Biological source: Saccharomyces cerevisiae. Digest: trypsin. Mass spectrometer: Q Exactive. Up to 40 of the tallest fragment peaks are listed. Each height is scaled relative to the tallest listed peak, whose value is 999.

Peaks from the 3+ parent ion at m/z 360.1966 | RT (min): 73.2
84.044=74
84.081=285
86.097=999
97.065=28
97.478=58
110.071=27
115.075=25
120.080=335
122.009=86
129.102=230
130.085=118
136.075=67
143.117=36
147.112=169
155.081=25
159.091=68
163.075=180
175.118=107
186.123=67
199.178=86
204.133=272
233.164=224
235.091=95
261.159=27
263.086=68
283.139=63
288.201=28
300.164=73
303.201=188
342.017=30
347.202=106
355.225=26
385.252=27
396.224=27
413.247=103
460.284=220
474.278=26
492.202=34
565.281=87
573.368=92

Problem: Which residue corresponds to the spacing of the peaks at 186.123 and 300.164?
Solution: The step is 114.041; asparagine (N) has residue mass 114.043 and matches it.

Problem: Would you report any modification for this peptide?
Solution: Yes, list methylthio (MMTS) blocking on C6.

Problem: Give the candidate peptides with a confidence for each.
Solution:
* KGNLTC[Methylthio]IVGK, firm, 99%

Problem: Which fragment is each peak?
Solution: 86.097 imm L/I | 84.081 imm K-NH3 | 204.133 y2 | 129.102 y1-H2O | 303.201 y3 | 147.112 y1 | 130.085 y1-NH3 | 413.247 b4 | 235.091 int(C[Methylthio]I-CO) | 565.281 y5 | 300.164 b3 | 263.086 int(C[Methylthio]I) | 186.123 b2 | 283.139 b3-NH3 | 396.224 b4-NH3 | 385.252 a4

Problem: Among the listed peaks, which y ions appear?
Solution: y1, y2, y3 and y5.

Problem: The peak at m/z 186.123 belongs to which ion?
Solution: The signal at m/z 186.123 is annotated b2: the first 2 residues (KG), charge 1+.

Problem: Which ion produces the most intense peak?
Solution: The peak at m/z 86.097 is the ion imm L/I, which here means the immonium ion of leucine or isoleucine.